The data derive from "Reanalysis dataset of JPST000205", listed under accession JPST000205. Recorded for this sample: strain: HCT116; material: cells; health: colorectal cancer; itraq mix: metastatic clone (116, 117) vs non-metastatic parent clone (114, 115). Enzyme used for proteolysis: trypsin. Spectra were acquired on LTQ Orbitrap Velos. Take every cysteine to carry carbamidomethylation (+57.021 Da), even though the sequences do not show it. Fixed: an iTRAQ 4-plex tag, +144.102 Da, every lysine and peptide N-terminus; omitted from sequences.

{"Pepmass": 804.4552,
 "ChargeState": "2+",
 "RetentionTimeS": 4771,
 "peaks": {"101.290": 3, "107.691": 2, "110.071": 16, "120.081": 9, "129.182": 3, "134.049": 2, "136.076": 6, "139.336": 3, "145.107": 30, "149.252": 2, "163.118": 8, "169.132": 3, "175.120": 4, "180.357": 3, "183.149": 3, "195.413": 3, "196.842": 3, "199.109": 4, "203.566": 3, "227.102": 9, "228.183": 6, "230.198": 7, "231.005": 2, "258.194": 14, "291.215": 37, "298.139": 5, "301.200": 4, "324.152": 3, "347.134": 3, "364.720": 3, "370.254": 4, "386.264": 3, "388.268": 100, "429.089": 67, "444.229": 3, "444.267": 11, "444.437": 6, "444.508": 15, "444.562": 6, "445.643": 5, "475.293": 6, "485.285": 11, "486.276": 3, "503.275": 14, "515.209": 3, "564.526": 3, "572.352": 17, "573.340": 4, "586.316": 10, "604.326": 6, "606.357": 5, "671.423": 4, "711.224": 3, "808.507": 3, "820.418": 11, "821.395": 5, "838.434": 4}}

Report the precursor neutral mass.
Subtract 1.00728 from the m/z and multiply the result by 2: 1606.896 Da.

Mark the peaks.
{"y1 +K": 291.215, "y2 +P": 388.268, "y4 +PS": 572.352, "y5 +V": 671.423, "b1 +I": 258.194, "b3 +MN": 503.275, "b4 +T": 604.326, "b6 +FS": 838.434, "b4-H2O": 586.316, "b6-H2O": 820.418, "b6-NH3": 821.395, "a1": 230.198, "imm F": 120.081}

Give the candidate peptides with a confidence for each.
- IMNTFSVVPSPK | 99%

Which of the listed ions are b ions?
b1, b3, b4 and b6.

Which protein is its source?
Tubulin beta-3 chain (TUBB3, Q13509), residues 163 to 174 (shared; other genes: 3).

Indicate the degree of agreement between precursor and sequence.
m/z calculated: 804.4571. Resulting error: -2.4 ppm.